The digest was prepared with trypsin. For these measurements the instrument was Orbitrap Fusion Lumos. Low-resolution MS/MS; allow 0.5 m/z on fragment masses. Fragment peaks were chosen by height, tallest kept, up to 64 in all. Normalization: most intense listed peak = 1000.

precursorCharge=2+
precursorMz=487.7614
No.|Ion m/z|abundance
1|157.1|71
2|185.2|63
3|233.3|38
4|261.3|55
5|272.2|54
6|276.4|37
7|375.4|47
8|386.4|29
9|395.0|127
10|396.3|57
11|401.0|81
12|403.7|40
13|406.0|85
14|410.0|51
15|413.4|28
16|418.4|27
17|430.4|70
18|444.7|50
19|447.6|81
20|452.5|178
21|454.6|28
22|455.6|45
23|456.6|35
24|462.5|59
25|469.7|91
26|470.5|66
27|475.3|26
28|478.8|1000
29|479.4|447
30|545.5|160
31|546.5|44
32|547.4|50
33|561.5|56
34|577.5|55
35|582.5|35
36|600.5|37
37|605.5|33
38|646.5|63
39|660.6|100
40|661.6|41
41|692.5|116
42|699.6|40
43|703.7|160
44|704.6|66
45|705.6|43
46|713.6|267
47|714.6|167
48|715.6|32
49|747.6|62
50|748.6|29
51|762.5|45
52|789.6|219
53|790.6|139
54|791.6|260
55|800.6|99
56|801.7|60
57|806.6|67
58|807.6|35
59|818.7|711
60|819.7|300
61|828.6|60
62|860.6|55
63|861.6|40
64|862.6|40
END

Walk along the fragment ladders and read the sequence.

Neutral mass 973.508 Da (precursor m/z 487.7614, 2+).

y series | from C-terminus | start H2O + H+ (19.018):
y2 276.4: +257.4 = a gap that could be A + W, or E + K/Q, or R + T
y3 375.4: +99.0 = V
y5 545.5: +170.1 = a gap that could be A + V, or G + L/I
y6 646.5: +101.0 = T
y7 703.7: +57.2 = G
y8 818.7: +115.0 = D
Intact peptide (MH+) less the final y ion: 155.8 = a gap that could be R, or G + V

The b ions, taken from the N-terminus, build up from a proton (1.007):
b? 272.2: +271.2 = a gap that could be D + R
b? 430.4: +158.2 = a gap that could be A + S, or G + T
b? 600.5: +170.1 = a gap that could be A + V, or G + L/I
b? 699.6: +99.1 = V
b? 828.6: +129.0 = E
Gap from the last b ion to MH+ - H2O: 127.9 = K/Q

Sequence with mass gaps: <155.8>DGT<170.1>VE(K/Q).

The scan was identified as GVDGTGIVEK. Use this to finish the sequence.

155.8 = GV (calculated 156.090)
170.1 = GI (calculated 170.106)
Whole peptide: calculated 973.508 Da, measured 973.508.

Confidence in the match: high, 99%
Annotation: 276.4 y(2) | 375.4 y(3) | 545.5 y(5) | 646.5 y(6) | 703.7 y(7) | 818.7 y(8) | 272.2 b(3) | 430.4 b(5) | 600.5 b(7) | 699.6 b(8) | 828.6 b(9) | 401.0 y(8)-H2O++ | 582.5 b(7)-H2O | 800.6 y(8)-H2O or a(9) | 478.8 prec-H2O++ | 546.5 y(5) isotope | 704.6 y(7) isotope | 819.7 y(8) isotope